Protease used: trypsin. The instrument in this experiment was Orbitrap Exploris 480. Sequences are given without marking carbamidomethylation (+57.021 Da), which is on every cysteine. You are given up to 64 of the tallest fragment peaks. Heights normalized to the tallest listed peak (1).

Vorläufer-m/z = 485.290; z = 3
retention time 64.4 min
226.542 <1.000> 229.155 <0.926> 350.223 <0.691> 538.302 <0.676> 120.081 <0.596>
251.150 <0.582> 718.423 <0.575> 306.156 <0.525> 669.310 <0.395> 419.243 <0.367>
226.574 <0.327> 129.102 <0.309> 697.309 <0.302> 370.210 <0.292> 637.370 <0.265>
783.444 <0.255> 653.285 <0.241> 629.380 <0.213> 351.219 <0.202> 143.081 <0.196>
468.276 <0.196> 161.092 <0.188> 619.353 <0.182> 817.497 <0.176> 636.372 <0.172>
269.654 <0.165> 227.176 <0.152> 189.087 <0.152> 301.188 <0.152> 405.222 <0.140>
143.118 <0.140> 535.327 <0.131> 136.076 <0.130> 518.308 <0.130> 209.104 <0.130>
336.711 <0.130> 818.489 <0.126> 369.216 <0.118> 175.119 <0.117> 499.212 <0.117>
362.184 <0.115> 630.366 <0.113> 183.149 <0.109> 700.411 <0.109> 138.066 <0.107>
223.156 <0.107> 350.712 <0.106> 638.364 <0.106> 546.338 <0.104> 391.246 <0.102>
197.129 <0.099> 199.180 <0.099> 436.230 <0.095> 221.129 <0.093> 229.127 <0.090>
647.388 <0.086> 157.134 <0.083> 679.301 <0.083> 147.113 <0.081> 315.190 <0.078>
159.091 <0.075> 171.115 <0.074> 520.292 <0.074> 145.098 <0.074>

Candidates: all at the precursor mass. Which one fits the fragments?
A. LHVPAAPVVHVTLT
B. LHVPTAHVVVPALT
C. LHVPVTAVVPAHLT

Answer: C, LHVPVTAVVPAHLT. Matching the b and y ions to the spectrum gives 3 for A, 3 for B and 11 for C.

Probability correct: 99%
Peak annotations: y(3) = 370.210; y(4)²⁺ = 221.129; y(5) = 538.302; y(5)²⁺ = 269.654; y(6) = 637.370; b(2) = 251.150; b(3) = 350.223; b(5) = 546.338; b(6) = 647.388; b(7) = 718.423; b(8) = 817.497; y(5)-H2O = 520.292; y(6)-H2O = 619.353; b(6)-H2O = 629.380; b(6)-H2O²⁺ = 315.190; b(7)-H2O = 700.411; b(7)-H2O²⁺ = 350.712; a(2) = 223.156; int(PAH) = 306.156; int(PVTA) = 369.216; int(PAHL) = 419.243